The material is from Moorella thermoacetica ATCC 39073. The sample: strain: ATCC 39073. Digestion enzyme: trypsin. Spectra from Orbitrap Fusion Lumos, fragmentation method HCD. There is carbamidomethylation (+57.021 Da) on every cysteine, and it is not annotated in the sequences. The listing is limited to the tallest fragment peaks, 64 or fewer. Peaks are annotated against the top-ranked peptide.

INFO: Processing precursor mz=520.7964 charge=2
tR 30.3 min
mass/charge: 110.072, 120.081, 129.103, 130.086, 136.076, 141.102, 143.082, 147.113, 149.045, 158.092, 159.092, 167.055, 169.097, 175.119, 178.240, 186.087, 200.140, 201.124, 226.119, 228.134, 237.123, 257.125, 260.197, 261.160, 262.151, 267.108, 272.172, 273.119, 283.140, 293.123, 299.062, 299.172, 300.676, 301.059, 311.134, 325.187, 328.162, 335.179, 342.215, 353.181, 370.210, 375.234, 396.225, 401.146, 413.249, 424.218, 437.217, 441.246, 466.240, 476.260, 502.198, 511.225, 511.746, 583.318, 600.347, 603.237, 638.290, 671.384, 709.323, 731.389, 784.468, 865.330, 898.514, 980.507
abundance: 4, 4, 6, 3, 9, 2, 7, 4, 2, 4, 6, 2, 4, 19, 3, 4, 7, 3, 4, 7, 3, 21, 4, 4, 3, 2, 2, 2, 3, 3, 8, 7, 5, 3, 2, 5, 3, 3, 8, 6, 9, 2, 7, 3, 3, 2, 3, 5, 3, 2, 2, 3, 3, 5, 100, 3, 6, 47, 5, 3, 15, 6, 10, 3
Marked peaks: 175.119 is y1, 262.151 is y2, 375.234 is y3, 600.347 is y5, 300.676 is y5 2+, 671.384 is y6, 784.468 is y7, 898.514 is y8, 143.082 is b2, 257.125 is b3, 370.210 is b4, 441.246 is b5, 158.092 is y1-NH3, 583.318 is y5-NH3, 353.181 is b4-NH3, 424.218 is b5-NH3, 342.215 is a4, 413.249 is a5, 141.102 is AP-CO internal, 169.097 is AP internal, 186.087 is AN internal, 200.140 is NL-CO internal, 201.124 is LS internal, 226.119 is PQ internal, 228.134 is NL internal, 299.172 is ANL internal, 396.225 is NLAP internal
Candidate peptides:
- AANLAPQLSR - 99%
PTMs: none; Calculated mass: 1039.5774 Da; Matched intensity: 70%; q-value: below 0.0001